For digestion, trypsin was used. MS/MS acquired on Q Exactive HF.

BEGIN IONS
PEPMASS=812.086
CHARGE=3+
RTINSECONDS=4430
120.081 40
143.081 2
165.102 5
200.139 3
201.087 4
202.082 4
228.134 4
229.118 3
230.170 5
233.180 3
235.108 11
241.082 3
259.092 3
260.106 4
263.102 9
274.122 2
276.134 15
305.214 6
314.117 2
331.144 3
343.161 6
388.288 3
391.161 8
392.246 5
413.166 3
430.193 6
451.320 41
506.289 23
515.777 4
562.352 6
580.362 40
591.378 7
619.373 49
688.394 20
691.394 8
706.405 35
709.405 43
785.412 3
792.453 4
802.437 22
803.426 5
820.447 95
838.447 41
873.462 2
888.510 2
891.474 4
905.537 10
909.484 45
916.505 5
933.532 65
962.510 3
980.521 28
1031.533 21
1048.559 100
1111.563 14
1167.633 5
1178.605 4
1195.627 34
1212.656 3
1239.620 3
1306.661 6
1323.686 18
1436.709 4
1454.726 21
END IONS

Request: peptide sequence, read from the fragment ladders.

Precursor m/z = 812.086, charge = 3+, neutral mass = 2433.236 Da.

Reading from the C-terminal end, the y series starts at water plus a proton (19.018):
y1 451.320: +432.302 = K(+304.21)
y2 580.362: +129.042 = E
y3 709.405: +129.043 = E
y4 838.447: +129.042 = E
y5 909.484: +71.037 = A
y6 980.521: +71.037 = A
y7 1111.563: +131.042 = M
y8 1239.620: +128.057 = Q
From: last y ion; to: whole peptide (MH+); difference: 1194.62 = an unassigned stretch

Starting from a proton (1.007), the b series reads from the N-terminus:
b1 392.246: +391.239 = S with the terminal +304.21
b2 506.289: +114.043 = N
b3 619.373: +113.084 = L/I
b4 706.405: +87.032 = S
b5 820.447: +114.042 = N
b6 933.532: +113.085 = L/I
b7 1048.559: +115.027 = D
b8 1195.627: +147.068 = F
b9 1323.686: +128.059 = Q
b10 1454.726: +131.040 = M

The peptide matched here is (+304.21)-SNLSNIDFQMAAEEEK(+304.21); its mass is calculated as 2433.234 Da. The steps do not tell L from I, so the letters chosen there are not shown by the ladders.

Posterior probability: 0.99
Annotation: b7 1048.559, b5 820.447, b6 933.532, b3 619.373, y5 909.484, y3 709.405, y1 451.320, y4 838.447, y2 580.362, imm(F) 120.081, b4 706.405, b8 1195.627, y6 980.521, b2 506.289, b5-H2O 802.437, b7-NH3 1031.533, b10 1454.726, b4-H2O 688.394, b9 1323.686, int(FQ) 276.134, y7 1111.563, int(DF-CO) 235.108, a6 905.537, int(DF) 263.102, y3-H2O 691.394, int(DFQ) 391.161, a3 591.378, whole tag 305.214, int(NID) 343.161, y2-H2O 562.352, int(SNID) 430.193, b9-NH3 1306.661, b5-NH3 803.426, b6-NH3 916.505, a8 1167.633, b1 392.246, int(SN) 202.082, b8-NH3 1178.605, y5-H2O 891.474, int(AE) 201.087, int(QM) 260.106, a5 792.453, b10-H2O 1436.709, int(NL) 228.134, y6-H2O 962.510, int(ID) 229.118, int(QMA) 331.144, y8 1239.620, int(EE-H2O) 241.082, int(NL-CO) 200.139, int(EE) 259.092, int(MAA) 274.122, int(AA) 143.081